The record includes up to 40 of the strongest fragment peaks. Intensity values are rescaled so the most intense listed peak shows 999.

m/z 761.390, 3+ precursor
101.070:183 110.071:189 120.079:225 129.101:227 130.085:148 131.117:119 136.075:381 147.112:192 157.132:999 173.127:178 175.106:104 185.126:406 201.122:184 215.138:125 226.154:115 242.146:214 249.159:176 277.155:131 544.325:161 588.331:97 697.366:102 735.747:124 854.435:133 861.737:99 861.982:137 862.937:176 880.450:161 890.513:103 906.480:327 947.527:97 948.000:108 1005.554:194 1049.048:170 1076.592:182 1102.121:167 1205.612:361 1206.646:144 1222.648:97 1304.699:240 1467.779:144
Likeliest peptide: AITTGLQEYVEAVSFQHFIK isolated at M+1
Est. probability: 90%
Mods: none; Formula: C106H161N25O31; Calculated mass: 2280.1790 Da; Explained intensity: 67%; Bond coverage: 10 of 19; Protein's organism: Homo sapiens
Explained peaks: 147.112 is y1 +K, 544.325 is y4 +HFI, 906.480 is y7 +SFQ, 1005.554 is y8 +V, 1076.592 is y9 +A, 1304.699 is y11 +VE, 1467.779 is y12 +Y, 862.937 is y14(2+) +QE, 948.000 is y16(2+) +GL, 1049.048 is y18(2+) +TT, 185.126 is b2 +AI, 1205.612 is b11, 129.101 is y1-H2O, 130.085 is y1-NH3, 854.435 is y14-NH3(2+), 157.132 is a2, 215.138 is internal IT, 101.070 is Q immonium, 110.071 is H immonium, 120.079 is F immonium, 136.075 is Y immonium

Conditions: The biological material was derived from Homo sapiens. Digest: trypsin. Fragmentation used: HCD.